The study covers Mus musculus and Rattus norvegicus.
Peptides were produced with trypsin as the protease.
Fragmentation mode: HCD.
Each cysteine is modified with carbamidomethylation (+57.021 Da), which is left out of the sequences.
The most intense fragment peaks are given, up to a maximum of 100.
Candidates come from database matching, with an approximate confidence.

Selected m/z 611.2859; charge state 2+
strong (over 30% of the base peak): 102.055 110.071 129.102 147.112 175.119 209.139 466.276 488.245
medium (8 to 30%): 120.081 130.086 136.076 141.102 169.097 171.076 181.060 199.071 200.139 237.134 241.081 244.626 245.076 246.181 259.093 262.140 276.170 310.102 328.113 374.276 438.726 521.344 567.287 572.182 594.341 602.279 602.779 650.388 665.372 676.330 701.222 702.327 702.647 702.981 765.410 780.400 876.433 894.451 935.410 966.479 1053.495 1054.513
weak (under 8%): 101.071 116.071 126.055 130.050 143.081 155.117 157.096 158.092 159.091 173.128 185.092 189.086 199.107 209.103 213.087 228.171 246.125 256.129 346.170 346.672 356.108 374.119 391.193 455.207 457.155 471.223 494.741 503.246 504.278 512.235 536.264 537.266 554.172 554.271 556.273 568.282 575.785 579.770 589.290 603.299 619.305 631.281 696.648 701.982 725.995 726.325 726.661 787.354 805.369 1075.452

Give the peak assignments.
| m/z | ion |
|---|---|
| 101.07 | imm. Q |
| 102.06 | imm. E |
| 120.08 | imm. F |
| 129.10 | y(1)-H2O |
| 130.09 | y(1)-NH3 |
| 147.11 | y(1) |
| 171.08 | a(2) |
| 181.06 | b(2)-H2O |
| 199.07 | b(2) |
| 228.17 | y(2)-H2O |
| 246.18 | y(2) |
| 310.10 | b(3)-H2O |
| 328.11 | b(3) |
| 356.11 | internal EED-H2O |
| 374.12 | internal EED |
| 374.28 | y(3) |
| 438.73 | y(7)-H2O++ |
| 457.16 | b(4) |
| 503.25 | y(8)-H2O++ |
| 504.28 | internal EFKV |
| 521.34 | y(4) |
| 554.17 | b(5)-H2O |
| 572.18 | b(5) |
| 602.28 | precursor-H2O++ |
| 602.78 | precursor-H2O++ isotope |
| 650.39 | y(5) |
| 701.22 | b(6) |
| 765.41 | y(6) |
| 876.43 | y(7)-H2O |
| 894.45 | y(7) |
| 1075.45 | b(9) |

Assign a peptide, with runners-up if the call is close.
- (pyro)-QSEEDEFKVK (99%)